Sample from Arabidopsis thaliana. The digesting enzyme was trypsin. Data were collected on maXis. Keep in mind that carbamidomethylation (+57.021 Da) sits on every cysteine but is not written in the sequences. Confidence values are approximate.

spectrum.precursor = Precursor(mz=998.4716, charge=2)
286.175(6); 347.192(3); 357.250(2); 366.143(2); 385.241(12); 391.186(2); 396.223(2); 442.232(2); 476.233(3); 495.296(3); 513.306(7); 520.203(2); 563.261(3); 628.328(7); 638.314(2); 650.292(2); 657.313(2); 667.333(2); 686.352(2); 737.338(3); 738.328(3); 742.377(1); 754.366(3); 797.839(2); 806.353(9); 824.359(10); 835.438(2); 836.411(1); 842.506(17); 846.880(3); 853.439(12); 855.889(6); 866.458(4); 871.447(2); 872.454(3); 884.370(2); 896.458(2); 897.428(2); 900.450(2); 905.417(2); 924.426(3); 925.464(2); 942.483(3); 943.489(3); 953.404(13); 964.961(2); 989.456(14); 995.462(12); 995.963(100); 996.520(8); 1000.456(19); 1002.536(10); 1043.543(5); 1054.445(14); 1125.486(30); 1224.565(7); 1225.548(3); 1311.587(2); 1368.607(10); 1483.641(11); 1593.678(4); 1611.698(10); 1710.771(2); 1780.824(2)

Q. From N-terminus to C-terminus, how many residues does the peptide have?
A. Peptide length = 20 residues.

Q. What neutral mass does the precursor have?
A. Computed: 1994.929 Da. Method: (m/z − 1.00728) × 2.

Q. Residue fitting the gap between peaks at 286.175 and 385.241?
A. A difference of 99.066 is observed; it matches valine (V), residue mass 99.068.

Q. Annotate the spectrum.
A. y3 +EAK at 347.192, y4 +E at 476.233, y5 +S at 563.261, y6 +S at 650.292, y7 +S at 737.338, y8 +S at 824.359, y9 +E at 953.404, y10 +T at 1054.445, y11 +A at 1125.486, y12 +V at 1224.565, y13 +S at 1311.587, y14 +G at 1368.607, y15 +D at 1483.641, y16 +Q at 1611.698, y16(2+) at 806.353, y17 +V at 1710.771, y17(2+) at 855.889, y18(2+) +V at 905.417, b3 +SVV at 286.175, b4 +V at 385.241, b5 +Q at 513.306, b6 +D at 628.328, b9 +GSV at 871.447, b10 +A at 942.483, b11 +T at 1043.543, y16-H2O at 1593.678, y16-NH3(2+) at 797.839, y17-H2O(2+) at 846.880, b5-H2O at 495.296, b7-H2O at 667.333, b8-H2O at 754.366, b9-H2O at 853.439, b10-NH3 at 925.464, a4 at 357.250, prec-H2O(2+) at 989.456, internal-VVQD at 442.232

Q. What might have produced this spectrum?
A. SVVVQDGSVATESSSSEEAK
How sure: 99%